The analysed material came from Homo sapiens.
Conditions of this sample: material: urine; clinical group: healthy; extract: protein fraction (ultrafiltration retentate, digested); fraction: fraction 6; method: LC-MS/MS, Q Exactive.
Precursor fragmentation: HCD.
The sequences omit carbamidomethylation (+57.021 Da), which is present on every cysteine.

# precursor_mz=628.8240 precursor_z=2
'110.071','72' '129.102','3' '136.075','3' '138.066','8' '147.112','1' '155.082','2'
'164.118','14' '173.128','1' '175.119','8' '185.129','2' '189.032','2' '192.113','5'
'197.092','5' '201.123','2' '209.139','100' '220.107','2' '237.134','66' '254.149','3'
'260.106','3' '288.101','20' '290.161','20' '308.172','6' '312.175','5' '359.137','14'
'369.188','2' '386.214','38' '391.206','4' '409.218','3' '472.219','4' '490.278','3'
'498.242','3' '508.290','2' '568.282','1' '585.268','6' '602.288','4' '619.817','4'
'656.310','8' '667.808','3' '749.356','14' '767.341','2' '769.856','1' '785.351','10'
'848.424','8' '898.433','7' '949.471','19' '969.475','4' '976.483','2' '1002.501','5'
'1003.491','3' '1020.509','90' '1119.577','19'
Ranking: {"HVATVFTDGGPR": "near certain"}
PTMs: none
Molecular formula: C55H85N17O17
Calculated mass: 1255.6309 Da
Precursor error: +2.0 ppm
Intensity explained: 79%
Backbone bonds with an ion: 8 of 11
Protein: Protein HEG homolog 1 (HEG1, Q9ULI3)
Location: 330-341
Peak identities: 110.07 H immonium; 155.08 internal GP; 173.13 internal TV-CO; 175.12 y1; 201.12 internal TV; 209.14 a2; 237.13 b2; 290.16 b3-H2O; 308.17 b3; 369.19 y4-NH3; 386.21 y4; 391.21 b4-H2O; 409.22 b4; 490.28 b5-H2O; 508.29 b5; 585.27 y6-NH3; 602.29 y6; 619.82 p-H2O++; 749.36 y7; 848.42 y8; 949.47 y9; 1002.50 y10-H2O; 1003.49 y10-NH3; 1020.51 y10; 1119.58 y11